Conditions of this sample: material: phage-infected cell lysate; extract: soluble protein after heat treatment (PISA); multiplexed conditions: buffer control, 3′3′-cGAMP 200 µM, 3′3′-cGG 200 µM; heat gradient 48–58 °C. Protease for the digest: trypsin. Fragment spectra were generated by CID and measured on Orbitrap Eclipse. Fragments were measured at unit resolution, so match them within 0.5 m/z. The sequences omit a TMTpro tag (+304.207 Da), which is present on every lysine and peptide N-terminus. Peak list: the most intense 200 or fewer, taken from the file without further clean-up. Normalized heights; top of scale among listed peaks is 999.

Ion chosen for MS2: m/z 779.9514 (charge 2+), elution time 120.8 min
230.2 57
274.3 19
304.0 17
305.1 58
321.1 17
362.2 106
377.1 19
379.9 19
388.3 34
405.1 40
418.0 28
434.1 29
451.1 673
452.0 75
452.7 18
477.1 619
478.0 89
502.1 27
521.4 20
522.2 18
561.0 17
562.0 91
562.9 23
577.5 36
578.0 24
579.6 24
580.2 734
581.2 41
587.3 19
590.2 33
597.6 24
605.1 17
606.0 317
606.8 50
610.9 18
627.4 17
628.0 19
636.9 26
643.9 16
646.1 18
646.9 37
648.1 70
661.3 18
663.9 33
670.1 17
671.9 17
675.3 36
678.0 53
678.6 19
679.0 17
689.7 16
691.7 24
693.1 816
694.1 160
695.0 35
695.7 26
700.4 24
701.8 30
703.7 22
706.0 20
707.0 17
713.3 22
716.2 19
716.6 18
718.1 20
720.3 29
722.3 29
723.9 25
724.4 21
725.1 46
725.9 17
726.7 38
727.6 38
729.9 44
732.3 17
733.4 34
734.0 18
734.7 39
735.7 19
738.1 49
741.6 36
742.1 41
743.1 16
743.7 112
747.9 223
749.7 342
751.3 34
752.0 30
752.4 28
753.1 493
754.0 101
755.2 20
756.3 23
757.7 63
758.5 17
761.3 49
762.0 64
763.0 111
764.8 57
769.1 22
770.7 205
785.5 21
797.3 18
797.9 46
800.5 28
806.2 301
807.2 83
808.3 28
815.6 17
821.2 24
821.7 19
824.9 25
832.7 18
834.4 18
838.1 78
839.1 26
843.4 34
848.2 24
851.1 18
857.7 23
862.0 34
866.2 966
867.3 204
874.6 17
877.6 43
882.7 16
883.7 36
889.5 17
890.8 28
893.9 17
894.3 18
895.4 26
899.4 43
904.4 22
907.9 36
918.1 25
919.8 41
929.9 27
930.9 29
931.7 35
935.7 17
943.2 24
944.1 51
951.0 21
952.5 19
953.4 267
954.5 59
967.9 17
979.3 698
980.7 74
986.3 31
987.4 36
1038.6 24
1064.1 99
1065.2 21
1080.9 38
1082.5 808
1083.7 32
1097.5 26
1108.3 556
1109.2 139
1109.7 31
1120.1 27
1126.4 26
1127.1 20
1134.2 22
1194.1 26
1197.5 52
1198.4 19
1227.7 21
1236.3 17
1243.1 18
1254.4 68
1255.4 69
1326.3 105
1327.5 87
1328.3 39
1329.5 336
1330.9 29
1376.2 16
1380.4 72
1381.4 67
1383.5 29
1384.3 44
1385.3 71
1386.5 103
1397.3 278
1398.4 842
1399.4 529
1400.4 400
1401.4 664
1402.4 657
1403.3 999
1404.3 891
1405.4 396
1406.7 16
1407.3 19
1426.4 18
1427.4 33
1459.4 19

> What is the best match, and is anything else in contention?
GDEFIIEK
Probability: 99%

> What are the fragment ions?
b5 at 866.2 | y3 at 693.1 | y6 at 1082.5 | y2 at 580.2 | b6 at 979.3 | y1 at 451.1 | b2 at 477.1 | b7 at 1108.3 | b4 at 753.1 | b3 at 606.0 | y4 at 806.2 | y5 at 953.4 | precursor-H2O^2+ at 770.7 | b5 iso1 at 867.3 | y3 iso1 at 694.1 | b7 iso1 at 1109.2 | b1 at 362.2 | b4 iso1 at 754.0 | y2-H2O at 562.0 | b2 iso1 at 478.0 | y4 iso1 at 807.2 | y1 iso1 at 452.0 | y5 iso1 at 954.5 | y7 at 1197.5 | b3 iso1 at 606.8 | y2 iso1 at 581.2 | y1-NH3 at 434.1 | b5-H2O at 848.2 | a3 at 578.0 | y2-H2O iso1 at 562.9 | y7 iso1 at 1198.4

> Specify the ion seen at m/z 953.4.
m/z 953.4 is due to y5, that is, the last 5 residues (FIIEK), charge 1+.

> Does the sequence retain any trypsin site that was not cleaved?
No missed cleavages.

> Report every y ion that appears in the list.
y1, y2, y3, y4, y5, y6 and y7.